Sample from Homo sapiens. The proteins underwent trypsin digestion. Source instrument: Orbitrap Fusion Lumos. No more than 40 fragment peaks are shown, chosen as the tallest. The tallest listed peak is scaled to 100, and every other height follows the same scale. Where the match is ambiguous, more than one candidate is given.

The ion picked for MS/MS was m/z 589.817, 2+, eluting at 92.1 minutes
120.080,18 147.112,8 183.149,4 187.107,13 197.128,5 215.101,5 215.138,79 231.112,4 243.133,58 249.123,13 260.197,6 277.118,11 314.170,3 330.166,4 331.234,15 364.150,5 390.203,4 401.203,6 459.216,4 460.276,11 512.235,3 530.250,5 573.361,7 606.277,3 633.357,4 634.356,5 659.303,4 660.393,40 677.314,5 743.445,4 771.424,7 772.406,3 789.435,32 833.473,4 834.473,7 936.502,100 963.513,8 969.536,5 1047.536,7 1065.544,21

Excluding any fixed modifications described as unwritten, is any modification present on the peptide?
None.

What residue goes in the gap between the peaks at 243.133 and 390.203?
Measured gap 147.070 versus residue mass 147.068: a match to phenylalanine (F).

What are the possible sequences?
1) LEFESLEALK [almost certain]

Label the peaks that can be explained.
y1 at 147.112, y2 at 260.197, y3 at 331.234, y4 at 460.276, y5 at 573.361, y6 at 660.393, y7 at 789.435, y8 at 936.502, y9 at 1065.544, b2 at 243.133, b3 at 390.203, b5 at 606.277, y7-H2O at 771.424, y7-NH3 at 772.406, y9-H2O at 1047.536, a2 at 215.138, EF-CO internal at 249.123, EF internal at 277.118, LEA internal at 314.170, ESL internal at 330.166, FES internal at 364.150, SLEA internal at 401.203, F immonium at 120.080